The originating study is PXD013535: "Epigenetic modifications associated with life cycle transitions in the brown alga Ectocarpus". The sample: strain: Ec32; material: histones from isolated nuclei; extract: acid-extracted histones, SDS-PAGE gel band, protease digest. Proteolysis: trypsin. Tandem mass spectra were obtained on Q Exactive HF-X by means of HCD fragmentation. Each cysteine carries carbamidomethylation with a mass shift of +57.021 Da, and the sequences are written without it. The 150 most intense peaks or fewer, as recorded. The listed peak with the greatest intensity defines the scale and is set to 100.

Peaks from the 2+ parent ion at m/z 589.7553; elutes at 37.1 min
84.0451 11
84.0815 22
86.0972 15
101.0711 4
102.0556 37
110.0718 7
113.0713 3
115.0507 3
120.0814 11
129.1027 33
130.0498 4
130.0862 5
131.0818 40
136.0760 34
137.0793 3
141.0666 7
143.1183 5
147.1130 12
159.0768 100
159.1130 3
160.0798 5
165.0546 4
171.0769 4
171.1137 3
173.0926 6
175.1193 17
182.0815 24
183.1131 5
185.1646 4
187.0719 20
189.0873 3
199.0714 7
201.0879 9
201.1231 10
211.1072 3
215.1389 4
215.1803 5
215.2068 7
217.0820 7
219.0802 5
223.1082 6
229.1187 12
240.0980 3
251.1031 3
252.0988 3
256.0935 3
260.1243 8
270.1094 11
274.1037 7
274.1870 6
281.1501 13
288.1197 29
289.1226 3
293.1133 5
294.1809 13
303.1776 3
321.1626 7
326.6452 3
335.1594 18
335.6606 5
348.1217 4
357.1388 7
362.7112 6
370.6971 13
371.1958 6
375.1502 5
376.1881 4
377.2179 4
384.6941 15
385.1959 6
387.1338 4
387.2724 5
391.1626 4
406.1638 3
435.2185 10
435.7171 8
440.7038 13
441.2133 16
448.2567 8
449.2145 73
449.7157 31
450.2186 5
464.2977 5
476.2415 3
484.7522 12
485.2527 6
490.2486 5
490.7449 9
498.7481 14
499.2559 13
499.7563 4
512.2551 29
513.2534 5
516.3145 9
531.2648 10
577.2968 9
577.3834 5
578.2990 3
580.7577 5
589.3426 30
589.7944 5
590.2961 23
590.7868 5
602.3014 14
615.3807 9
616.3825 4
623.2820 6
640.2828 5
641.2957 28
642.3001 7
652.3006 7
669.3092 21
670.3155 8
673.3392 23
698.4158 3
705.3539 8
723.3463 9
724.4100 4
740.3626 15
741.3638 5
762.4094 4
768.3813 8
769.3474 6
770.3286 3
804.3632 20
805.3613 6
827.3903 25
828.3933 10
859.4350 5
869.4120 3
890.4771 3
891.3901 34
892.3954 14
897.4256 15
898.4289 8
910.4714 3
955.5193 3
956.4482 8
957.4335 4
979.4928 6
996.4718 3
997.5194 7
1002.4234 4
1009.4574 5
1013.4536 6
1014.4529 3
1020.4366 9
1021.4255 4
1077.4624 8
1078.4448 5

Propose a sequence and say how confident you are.
TGESYEAM(ox)FK (confidence 0.99)

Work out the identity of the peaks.
immonium E-H2O (84.0451) | immonium K-NH3 (84.0815) | immonium E (102.0556) | immonium F (120.0814) | y1-H2O (129.1027) | y1-NH3 (130.0862) | a2 (131.0818) | immonium Y (136.0760) | immonium Y isotope (137.0793) | b2-H2O (141.0666) | y1 (147.1130) | b2 (159.0768) | b2 isotope (160.0798) | int. GES-H2O (256.0935) | a3 (260.1243) | b3-H2O (270.1094) | int. GES (274.1037) | b3 (288.1197) | b3 isotope (289.1226) | y2 (294.1809) | int. EAM(ox) (348.1217) | b4-H2O (357.1388) | b4 (375.1502) | y3-CH4SO (377.2179) | y3 (441.2133) | y4-CH4SO (448.2567) | y4 (512.2551) | y4 isotope (513.2534) | y5-CH4SO (577.2968) | y5-CH4SO isotope (578.2990) | prec-H2O²⁺ (580.7577) | y5-H2O (623.2820) | y5 (641.2957) | y5 isotope (642.3001) | y6-CH4SO (740.3626) | y6-CH4SO isotope (741.3638) | y6 (804.3632) | y6 isotope (805.3613) | y7-CH4SO (827.3903) | y7-CH4SO isotope (828.3933) | y7 (891.3901) | y7 isotope (892.3954) | y8-H2O (1002.4234) | y9-CH4SO (1013.4536) | y9-CH4SO isotope (1014.4529) | y8 (1020.4366) | y9 (1077.4624)
Another precursor seems to contribute: RPPILM(ox)ADSVAANNQR, charge 3, m/z 590.31; its peaks: y1 (175.1193) | y2 (303.1776) | b4 (464.2977) | y4 (531.2648) | b5 (577.3834) | y5 (602.3014) | y6 (673.3392) | y8 (859.4350) | b9 (997.5194)